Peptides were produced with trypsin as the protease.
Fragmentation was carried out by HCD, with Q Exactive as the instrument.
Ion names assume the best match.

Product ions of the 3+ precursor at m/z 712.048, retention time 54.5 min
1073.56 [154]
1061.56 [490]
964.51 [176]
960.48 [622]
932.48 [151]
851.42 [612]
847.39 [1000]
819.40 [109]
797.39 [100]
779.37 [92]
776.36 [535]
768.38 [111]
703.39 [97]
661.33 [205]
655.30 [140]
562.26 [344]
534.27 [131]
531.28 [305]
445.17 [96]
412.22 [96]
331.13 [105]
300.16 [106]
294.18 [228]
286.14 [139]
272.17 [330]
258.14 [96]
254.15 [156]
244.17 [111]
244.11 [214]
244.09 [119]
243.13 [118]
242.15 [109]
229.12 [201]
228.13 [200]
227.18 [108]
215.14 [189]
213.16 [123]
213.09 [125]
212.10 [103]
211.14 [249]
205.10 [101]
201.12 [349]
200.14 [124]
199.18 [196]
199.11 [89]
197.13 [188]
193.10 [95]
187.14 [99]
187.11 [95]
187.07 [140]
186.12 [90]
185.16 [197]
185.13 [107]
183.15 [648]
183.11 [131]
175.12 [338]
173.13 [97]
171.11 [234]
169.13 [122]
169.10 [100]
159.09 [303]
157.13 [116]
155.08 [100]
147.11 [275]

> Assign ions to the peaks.
147.11 (y1), 197.13 (a2), 286.14 (internal VDA), 294.18 (y2), 300.16 (internal DAL), 412.22 (internal PISN), 445.17 (internal SNEN), 531.28 (y9++), 534.27 (a5), 562.26 (b5), 655.30 (internal PISNEN), 661.33 (b6), 776.36 (b7), 819.40 (a8), 847.39 (b8), 851.42 (y7), 932.48 (a9), 960.48 (b9), 964.51 (y8), 1061.56 (y9), 1073.56 (b10)

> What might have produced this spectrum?
[Gln->pyro-Glu]-QLAEHVDALIPISNENIFK - high

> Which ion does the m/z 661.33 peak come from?
The m/z 661.33 peak is b6, meaning the first 6 residues (QLAEHV), charge 1+.

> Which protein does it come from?
Cell division protein FtsZ (ftsZ, B5Y8D3, Coprothermobacter proteolyticus), residues 156 to 174.